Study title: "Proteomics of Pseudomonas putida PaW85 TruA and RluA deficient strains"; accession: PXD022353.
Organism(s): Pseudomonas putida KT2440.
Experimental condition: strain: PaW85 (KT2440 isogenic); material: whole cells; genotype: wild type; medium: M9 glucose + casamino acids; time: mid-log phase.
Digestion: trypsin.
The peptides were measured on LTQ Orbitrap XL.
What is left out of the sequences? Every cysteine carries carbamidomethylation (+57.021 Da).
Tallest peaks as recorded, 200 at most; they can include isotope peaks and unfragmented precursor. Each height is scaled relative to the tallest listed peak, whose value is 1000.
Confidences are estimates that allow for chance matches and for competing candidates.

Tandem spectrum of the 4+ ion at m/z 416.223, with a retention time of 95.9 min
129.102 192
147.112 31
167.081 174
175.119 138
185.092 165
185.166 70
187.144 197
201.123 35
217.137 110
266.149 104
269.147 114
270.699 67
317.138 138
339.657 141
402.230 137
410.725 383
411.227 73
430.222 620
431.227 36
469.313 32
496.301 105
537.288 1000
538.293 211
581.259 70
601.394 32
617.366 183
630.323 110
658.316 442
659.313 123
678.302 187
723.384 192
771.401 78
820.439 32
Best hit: RCLPMLAPSVPHQR
Estimated probability: 99%
Other contenders: -
Mods: only the fixed ones; Calculated mass: 1660.8654 Da; Explained intensity: 71%; Cleavages seen: 8 of 13; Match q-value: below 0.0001; From protein: 6-phosphogluconolactonase (pgl, Q88P30); Location: 174-187; Taxon: Pseudomonas putida; Observed mass: 1660.863 Da; Order not shown by the fragments: R1-C2, P4-M5, S9-V10, P11-Q13
Fragment annotation:
  167.08 int. PS-H2O
  175.12 y1
  185.09 int. PS
  269.15 y4 2+
  317.14 b2
  402.23 a3
  410.73 y7 2+
  411.23 y7 2+ isotope
  430.22 b3
  431.23 b3 isotope
  537.29 y4
  538.29 y4 isotope
  630.32 a5
  658.32 b5
  723.38 y6
  771.40 b6
  820.44 y7